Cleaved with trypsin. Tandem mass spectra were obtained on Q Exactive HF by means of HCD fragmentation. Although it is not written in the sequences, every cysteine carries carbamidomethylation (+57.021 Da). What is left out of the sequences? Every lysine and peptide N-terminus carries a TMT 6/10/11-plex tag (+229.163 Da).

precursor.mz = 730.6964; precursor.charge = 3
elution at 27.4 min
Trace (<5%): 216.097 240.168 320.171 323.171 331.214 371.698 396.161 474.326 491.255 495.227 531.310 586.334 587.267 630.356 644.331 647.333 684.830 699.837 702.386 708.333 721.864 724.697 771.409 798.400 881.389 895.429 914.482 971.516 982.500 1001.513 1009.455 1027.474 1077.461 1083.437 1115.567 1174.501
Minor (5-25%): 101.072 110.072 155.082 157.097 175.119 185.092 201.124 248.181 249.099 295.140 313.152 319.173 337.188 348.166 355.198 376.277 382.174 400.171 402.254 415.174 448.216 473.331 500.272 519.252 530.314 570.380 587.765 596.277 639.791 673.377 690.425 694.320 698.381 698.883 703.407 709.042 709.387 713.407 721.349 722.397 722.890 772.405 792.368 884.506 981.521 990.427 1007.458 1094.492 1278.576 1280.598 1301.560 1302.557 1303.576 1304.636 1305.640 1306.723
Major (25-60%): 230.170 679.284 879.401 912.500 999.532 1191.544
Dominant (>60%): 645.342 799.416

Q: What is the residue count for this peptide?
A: Its length is 19 residues.

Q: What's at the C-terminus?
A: Arginine, i.e. R.

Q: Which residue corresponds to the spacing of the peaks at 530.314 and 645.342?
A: The peaks are 115.028 apart, matching aspartate (D) with residue mass 115.027.

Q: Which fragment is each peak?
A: 175.119: y1; 319.173: y3; 448.216: y4; 519.252: y5; 679.284: y6; 792.368: y7; 879.401: y8; 1007.458: y9; 1094.492: y10; 1191.544: y11; 596.277: y11++; 1278.576: y12; 639.791: y12++; 331.214: b1; 402.254: b2; 530.314: b3; 645.342: b4; 799.416: b6; 912.500: b7; 999.532: b8; 216.097: y4-NH3++; 990.427: y9-NH3; 495.227: y9-H2O++; 1077.461: y10-NH3; 587.267: y11-H2O++; 587.765: y11-NH3++; 981.521: b8-H2O; 982.500: b8-NH3; 884.506: a7; 724.697: parent-H2O+++; 155.082: int PG; 157.097: int SP-CO; 185.092: int SP; 201.124: int IS; 295.140: int PSQ-H2O; 313.152: int PSQ; 355.198: int PGIS; 101.072: Imm-Q; 230.170: intact tag

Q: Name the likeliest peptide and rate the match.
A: TAQDPGISPSQSLCAEGSR
P(correct): 99%

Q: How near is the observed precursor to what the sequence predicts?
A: Error in ppm: +4.0 (calculated m/z 730.6935).

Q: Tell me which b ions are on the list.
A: b1, b2, b3, b4, b6, b7 and b8.

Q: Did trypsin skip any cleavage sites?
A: None present.